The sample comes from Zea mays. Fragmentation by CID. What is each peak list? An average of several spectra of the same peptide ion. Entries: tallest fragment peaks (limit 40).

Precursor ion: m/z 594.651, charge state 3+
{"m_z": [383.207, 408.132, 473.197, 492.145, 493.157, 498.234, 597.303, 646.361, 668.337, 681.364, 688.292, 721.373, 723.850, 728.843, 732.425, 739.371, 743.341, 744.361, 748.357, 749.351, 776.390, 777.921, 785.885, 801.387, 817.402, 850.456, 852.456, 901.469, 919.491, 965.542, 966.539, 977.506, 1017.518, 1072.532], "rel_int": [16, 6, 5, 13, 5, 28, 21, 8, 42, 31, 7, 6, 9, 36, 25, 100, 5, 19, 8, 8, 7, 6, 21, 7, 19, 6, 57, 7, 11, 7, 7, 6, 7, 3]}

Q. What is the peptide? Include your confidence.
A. VILSSDSDLIAAVDHAR
Confidence: very high, 99%

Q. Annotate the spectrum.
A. 739.371 y7, 852.456 y8, 668.337 y6, 728.843 y14++, 498.234 y4, 597.303 y5, 383.207 y3, 966.539 y9 iso1, 965.542 y9, 776.390 y15-H2O++, 721.373 y7-H2O